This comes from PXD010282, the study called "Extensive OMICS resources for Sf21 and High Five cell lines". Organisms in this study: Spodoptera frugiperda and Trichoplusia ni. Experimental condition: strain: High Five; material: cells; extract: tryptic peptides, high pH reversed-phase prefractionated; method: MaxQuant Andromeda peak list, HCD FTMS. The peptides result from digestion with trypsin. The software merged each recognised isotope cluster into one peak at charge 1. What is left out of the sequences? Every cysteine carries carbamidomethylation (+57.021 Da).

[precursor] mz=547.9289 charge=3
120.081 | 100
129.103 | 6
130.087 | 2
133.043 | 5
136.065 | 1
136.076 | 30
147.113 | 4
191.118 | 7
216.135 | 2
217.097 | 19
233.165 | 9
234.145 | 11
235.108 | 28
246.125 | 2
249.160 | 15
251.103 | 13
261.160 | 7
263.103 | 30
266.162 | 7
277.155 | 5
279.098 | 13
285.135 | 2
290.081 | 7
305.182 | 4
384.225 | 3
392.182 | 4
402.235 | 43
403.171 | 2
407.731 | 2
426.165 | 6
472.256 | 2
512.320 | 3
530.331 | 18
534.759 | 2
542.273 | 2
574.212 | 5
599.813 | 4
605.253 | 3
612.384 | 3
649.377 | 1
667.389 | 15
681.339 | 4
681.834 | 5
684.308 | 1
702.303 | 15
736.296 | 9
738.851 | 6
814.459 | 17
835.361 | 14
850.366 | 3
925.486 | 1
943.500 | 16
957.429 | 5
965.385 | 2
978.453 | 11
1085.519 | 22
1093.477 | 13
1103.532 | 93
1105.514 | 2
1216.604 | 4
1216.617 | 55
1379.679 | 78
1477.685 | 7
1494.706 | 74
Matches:
- FDYLCEFHKPASK: 99%
PTMs: only the fixed ones
Monoisotopic mass: 1640.7657 Da
Precursor mass error: -0.5 ppm
Bond coverage: 12 of 12
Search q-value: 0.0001
Matched peaks: 147.113 y1; 234.145 y2; 305.182 y3; 402.235 y4; 530.331 y5; 667.389 y6; 814.459 y7; 407.731 y7^2; 943.500 y8; 472.256 y8^2; 1103.532 y9; 1216.617 y10; 1379.679 y11; 1494.706 y12; 263.103 b2; 426.165 b3; 129.103 y1-H2O; 130.087 y1-NH3; 216.135 y2-H2O; 384.225 y4-H2O; 512.320 y5-H2O; 649.377 y6-H2O; 925.486 y8-H2O; 1085.519 y9-H2O; 681.339 y11-H2O^2; 681.834 y11-NH3^2; 738.851 y12-H2O^2; 235.108 a2; 249.160 int. YL-CO; 251.103 int. DY-CO; 266.162 int. HK; 277.155 int. YL; 279.098 int. DY; 285.135 int. FH; 290.081 int. CE; 392.182 int. DYL; 542.273 int. EFHK; 574.212 int. CEFH; 120.081 F immonium; 133.043 C(cam) immonium; 136.076 Y immonium